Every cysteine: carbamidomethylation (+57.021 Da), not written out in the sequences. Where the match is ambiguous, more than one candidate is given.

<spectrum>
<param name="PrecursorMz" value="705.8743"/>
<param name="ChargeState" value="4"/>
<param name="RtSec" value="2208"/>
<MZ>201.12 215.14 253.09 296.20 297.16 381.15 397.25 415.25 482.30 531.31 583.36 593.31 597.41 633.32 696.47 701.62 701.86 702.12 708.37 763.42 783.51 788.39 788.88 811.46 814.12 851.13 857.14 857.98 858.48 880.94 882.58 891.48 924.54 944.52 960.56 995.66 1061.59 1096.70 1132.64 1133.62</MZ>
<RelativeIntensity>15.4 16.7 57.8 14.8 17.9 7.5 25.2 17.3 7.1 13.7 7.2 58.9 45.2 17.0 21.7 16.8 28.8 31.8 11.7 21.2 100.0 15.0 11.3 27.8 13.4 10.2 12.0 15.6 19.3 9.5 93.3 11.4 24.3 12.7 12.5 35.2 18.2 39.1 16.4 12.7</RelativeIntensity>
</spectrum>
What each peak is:
811.46	y7
924.54	y8
1061.59	y9
531.31	y9^2
1132.64	y10
857.98	y16^2
814.12	y22^3
253.09	b2
381.15	b3
708.37	b6
788.39	b14^2
701.62	precursor-NH3^4
415.25	internal LLTS
701.86	precursor-NH3^4 13C
702.12	precursor-NH3^4 13C2
858.48	y16^2 13C
Ranked matches: {"DHQTILFNHGAVQNIAHLLTSLSYK": "90%"}
Molecular formula: C127H198N36O37
Theoretical neutral mass: 2819.4719 Da
Share of listed intensity explained: 35%
Source protein: Armadillo repeat-containing protein 8 (ARMC8, Q8IUR7)
Protein positions: 179-203
Measured neutral mass: 2819.468 Da

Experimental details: Biological source: Homo sapiens. The fragments were produced by HCD.